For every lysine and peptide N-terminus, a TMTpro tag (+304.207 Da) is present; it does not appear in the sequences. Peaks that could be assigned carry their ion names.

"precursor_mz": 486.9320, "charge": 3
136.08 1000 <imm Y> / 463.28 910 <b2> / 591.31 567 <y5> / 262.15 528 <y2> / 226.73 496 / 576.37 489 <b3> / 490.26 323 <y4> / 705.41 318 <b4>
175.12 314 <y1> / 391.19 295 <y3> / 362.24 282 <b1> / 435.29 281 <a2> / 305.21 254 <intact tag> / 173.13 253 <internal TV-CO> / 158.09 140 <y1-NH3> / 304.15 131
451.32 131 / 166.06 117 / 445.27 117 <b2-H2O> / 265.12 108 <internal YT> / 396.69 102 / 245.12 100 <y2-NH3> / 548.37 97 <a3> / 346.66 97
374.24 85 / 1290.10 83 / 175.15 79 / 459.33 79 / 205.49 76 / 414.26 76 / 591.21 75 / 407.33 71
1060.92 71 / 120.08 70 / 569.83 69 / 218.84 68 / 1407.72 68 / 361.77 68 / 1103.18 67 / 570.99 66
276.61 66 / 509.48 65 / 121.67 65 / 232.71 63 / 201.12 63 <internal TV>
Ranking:
1) GTIEYTVESR (99%)
PTMs: only the fixed ones
Share of listed intensity explained: 72%
Backbone bonds with an ion: 9 of 9
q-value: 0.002
Protein match: Oxidation resistance protein 1 (Oxr1, Q4V8B0)
Location: 89-98
Taxon: Rattus norvegicus
Stretches of unproven order: none

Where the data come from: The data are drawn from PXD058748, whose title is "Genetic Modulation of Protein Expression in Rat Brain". Biological source: Rattus norvegicus. Recorded for this sample: material: whole brain. For digestion, trypsin was used. Measured on Orbitrap Fusion (HCD).